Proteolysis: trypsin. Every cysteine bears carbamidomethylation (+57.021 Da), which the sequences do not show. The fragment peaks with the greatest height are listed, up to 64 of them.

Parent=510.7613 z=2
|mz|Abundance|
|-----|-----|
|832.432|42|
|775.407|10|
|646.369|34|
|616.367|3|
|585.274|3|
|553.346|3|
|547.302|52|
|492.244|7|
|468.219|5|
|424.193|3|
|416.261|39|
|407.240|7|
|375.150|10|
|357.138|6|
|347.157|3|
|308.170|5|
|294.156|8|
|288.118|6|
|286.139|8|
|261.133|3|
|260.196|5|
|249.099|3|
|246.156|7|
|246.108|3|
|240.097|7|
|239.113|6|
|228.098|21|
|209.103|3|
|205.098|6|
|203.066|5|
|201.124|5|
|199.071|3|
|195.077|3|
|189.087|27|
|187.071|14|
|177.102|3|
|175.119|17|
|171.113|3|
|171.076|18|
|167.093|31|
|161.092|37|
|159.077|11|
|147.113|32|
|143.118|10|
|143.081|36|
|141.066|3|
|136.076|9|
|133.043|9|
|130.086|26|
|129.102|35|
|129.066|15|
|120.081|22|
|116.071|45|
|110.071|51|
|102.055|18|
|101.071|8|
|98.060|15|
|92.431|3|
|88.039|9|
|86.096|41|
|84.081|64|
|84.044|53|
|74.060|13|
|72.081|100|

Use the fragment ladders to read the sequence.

The precursor ion (m/z 510.7613, charge 2+) has a neutral mass of 1019.508 Da.

y-ion ladder, read starting at the C-terminus, from H2O plus a proton (19.018):
y1 175.119: +156.101 = R
y2 246.156: +71.037 = A
y4 416.261: +170.105 = a gap that fits A + V, or G + L/I (order open)
y5 547.302: +131.041 = M
y6 646.369: +99.067 = V
y7 775.407: +129.038 = E
y8 832.432: +57.025 = G
Final y -> MH+: 188.08 = a gap that fits S + T (order open)

Stepping through the b ions from the N-terminus, beginning from a proton (1.007):
b2 189.087: +188.080 = a gap that fits G + M, or S + T (order open)
b3 246.108: +57.021 = G
b4 375.150: +129.042 = E

So far the sequence reads [188.080]GEVM[170.105]AR, with masses in place of the unread parts.

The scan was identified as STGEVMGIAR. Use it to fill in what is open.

ST weighs 188.080, for the gap of 188.080.
GI weighs 170.106, for the gap of 170.105.
Peptide mass: 1019.507 Da (calculated).

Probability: 99%
Labelled peaks:
72.081	immonium V
74.060	immonium T
84.044	immonium E-H2O
86.096	immonium L/I
102.055	immonium E
141.066	internal-TG-H2O
143.118	internal-GI-CO
159.077	internal-TG
161.092	a2
171.076	b2-H2O
171.113	internal-GI
175.119	y1
187.071	internal-GE
189.087	b2
228.098	b3-H2O
246.108	b3
246.156	y2
286.139	internal-GEV
288.118	internal-TGE
347.157	a4
357.138	b4-H2O
375.150	b4
416.261	y4
547.302	y5
646.369	y6
775.407	y7
832.432	y8